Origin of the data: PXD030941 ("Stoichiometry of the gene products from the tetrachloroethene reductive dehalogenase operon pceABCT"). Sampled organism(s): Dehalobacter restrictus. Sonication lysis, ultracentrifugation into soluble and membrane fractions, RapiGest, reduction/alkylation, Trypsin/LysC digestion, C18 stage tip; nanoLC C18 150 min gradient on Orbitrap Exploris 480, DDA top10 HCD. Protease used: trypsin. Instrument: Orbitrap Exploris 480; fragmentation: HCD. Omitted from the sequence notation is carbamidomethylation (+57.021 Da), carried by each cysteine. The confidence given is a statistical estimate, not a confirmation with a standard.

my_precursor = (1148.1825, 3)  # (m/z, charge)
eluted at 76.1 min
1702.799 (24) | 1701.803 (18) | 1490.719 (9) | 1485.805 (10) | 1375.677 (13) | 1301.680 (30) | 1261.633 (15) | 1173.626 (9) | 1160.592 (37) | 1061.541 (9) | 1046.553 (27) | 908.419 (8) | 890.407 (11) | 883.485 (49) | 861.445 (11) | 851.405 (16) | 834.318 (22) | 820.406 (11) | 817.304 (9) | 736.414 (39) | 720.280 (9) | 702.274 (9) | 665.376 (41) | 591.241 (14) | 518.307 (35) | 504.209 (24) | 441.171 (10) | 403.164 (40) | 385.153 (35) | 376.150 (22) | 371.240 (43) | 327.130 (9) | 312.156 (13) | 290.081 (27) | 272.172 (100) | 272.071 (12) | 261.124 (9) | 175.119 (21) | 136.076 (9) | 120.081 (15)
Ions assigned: 175.119 = y1+ +R | 272.172 = y2+ +P | 371.240 = y3+ +V | 518.307 = y4+ +F | 665.376 = y5+ +F | 736.414 = y6+ +A | 883.485 = y7+ +F | 1046.553 = y8+ +Y | 1160.592 = y9+ +N | 1261.633 = y10+ +T | 1375.677 = y11+ +N | 1701.803 = y14+ +PDN | 851.405 = y14++ | 290.081 = b2+ +EC | 403.164 = b3+ +L | 908.419 = b8+ | 272.071 = b2-H2O+ | 385.153 = b3-H2O+ | 890.407 = b8-H2O+ | 261.124 = internal-PY | 327.130 = internal-NPD | 376.150 = internal-PYD | 441.171 = internal-NPDN | 504.209 = internal-PYDQ | 591.241 = internal-PYDQS | 720.280 = internal-PYDQSE | 120.081 = imm F | 136.076 = imm Y | 1702.799 = y14+ isotope
First choice: ECLLSTGFPYDQSENPDNNTNYFAFFVPR
ID confidence: very strong
Chemical formula: C155H216N38O50S | Error: +0.2 ppm | Backbone bonds with an ion: 15 of 28 | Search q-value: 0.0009 | Source protein: Inositol-1-monophosphatase (GQ588_09685, A0A857DKG7) | Species: Dehalobacter restrictus | Observed mass: 3441.526 Da